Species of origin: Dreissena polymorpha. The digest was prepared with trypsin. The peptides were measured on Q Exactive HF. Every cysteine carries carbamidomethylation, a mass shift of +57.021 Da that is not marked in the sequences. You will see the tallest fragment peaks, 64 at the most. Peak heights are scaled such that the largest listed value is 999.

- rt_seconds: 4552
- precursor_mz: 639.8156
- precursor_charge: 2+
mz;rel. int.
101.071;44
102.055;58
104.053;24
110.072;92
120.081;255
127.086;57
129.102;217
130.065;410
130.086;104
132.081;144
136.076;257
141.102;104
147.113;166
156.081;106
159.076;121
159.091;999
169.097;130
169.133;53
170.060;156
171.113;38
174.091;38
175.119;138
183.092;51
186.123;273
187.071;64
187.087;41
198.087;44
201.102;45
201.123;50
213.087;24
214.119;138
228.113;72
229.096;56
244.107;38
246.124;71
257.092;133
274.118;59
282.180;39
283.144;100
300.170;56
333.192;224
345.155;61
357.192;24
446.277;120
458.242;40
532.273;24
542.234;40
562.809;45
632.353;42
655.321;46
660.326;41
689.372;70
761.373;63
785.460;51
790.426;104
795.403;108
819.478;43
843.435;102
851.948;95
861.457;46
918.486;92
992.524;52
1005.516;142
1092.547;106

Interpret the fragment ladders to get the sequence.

The precursor's neutral mass is 1277.617 Da, given m/z 639.8156 and charge 2+.

The y ions, taken from the C-terminus, build up from water plus a proton (19.018):
y1 147.113: +128.095 = K
y2 333.192: +186.079 = W
y3 446.277: +113.085 = L/I
y4 632.353: +186.076 = W
y5 689.372: +57.019 = G
y6 790.426: +101.054 = T
y7 861.457: +71.031 = A
y8 918.486: +57.029 = G
y9 1005.516: +87.030 = S
y10 1092.547: +87.031 = S
Remainder from the last y ion to MH+: 186.08 = W

The spectrum matches WSSGATGWLWK, whose calculated mass is 1277.619 Da. The mass differences alone cannot distinguish L from I.

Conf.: 99%
Labelled peaks: y1-H2O = 129.102, y1-NH3 = 130.086, y1 = 147.113, immonium W = 159.091, a2 = 246.124, b2 = 274.118, y2 = 333.192, int. TGW = 345.155, int. GWL = 357.192, y3 = 446.277, int. TGWL = 458.242, y4 = 632.353, y5 = 689.372, y6 = 790.426, y7 = 861.457, y8 = 918.486, y9 = 1005.516, y10 = 1092.547